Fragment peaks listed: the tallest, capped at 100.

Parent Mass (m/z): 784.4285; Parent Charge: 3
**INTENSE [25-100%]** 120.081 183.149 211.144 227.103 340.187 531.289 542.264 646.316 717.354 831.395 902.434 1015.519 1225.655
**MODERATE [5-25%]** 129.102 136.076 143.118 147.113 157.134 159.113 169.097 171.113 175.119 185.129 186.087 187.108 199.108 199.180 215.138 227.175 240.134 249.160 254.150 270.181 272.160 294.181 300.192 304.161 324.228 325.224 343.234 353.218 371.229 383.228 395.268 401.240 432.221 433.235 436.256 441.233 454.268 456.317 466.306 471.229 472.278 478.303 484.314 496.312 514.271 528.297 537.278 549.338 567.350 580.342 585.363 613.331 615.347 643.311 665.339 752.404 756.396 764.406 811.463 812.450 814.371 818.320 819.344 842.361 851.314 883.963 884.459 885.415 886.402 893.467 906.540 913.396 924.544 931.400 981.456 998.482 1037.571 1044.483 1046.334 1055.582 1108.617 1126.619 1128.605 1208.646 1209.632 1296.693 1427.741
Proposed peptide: LASVLTPEIMAPILANADVQER
Match confidence: firm, 99%
Other possibilities: none
PTMs: none; Elemental formula: C103H175N27O33S; Precursor error: +3.0 ppm; Bond coverage: 19 of 21; Source protein: Proteasomal ubiquitin receptor ADRM1 (ADRM1, Q16186); Position in protein: 288-309; Residues the ladder does not order: L1-A2, P7-E8
Ion assignments:
y1	175.119
y2	304.161
y3	432.221
y4	531.289
y5	646.316
y6	717.354
y7	831.395
y8	902.434
y9	1015.519
y10	1128.605
y11	1225.655
y11++	613.331
y12	1296.693
y13	1427.741
y16++	883.963
b2	185.129
b3	272.160
b4	371.229
b5	484.314
b6	585.363
b8	811.463
b9	924.544
b10	1055.582
b11	1126.619
y7-NH3	814.371
y8-NH3	885.415
b3-H2O	254.150
b4-H2O	353.218
b5-H2O	466.306
b6-H2O	567.350
b10-H2O	1037.571
b11-H2O	1108.617
a2	157.134
a4	343.234
a5	456.317
int(SV-CO)	159.113
int(AP)	169.097
int(TP-CO)	171.113
int(PI-CO)	183.149
int(AN)	186.087
int(SV)	187.108
int(TP)	199.108
int(IL-CO)	199.180
int(PI)	211.144
int(LT)	215.138
int(PE)	227.103
int(IL)	227.175
int(SVL)	300.192
int(PIL)	324.228
int(PEI)	340.187
int(APIL)	395.268
int(SVLT)	401.240
int(LTPE)	441.233
int(PEIM)	471.229
int(PEIMA)	542.264
int(PILANA)	580.342
y16++ isotope	884.459

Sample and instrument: Organism of origin: Homo sapiens. Ion dissociation was performed by HCD.